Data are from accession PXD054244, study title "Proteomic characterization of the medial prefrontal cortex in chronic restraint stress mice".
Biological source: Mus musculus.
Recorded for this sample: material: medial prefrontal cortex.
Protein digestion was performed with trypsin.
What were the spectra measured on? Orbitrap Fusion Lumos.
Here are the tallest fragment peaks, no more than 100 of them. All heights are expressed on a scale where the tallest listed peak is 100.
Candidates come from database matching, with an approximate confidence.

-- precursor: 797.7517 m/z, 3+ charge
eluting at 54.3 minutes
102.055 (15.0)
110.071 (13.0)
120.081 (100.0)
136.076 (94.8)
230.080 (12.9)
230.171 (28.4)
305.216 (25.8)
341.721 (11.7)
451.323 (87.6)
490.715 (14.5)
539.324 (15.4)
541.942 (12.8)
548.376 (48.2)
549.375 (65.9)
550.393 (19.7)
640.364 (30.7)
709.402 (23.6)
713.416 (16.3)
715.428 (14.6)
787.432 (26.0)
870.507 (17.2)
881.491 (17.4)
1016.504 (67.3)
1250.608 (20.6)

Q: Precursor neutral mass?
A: It is 2390.233 Da, since (m/z − 1.00728) × 3 gives that value.

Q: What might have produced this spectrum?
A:
1) (tmtpro)-FSTFNDYAFLTAEEK(tmtpro): high

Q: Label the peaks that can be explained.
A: 451.323: y1, 709.402: y3, 881.491: y5, 539.324: b2, 640.364: b3, 787.432: b4, 1016.504: b6, 1250.608: b8, 230.080: int ND, 102.055: immonium E, 120.081: immonium F, 136.076: immonium Y, 305.216: tag ion

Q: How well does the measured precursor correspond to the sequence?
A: The calculated value is m/z 797.7503, and the resulting error is +1.7 ppm.

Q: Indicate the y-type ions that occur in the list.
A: y1, y3 and y5.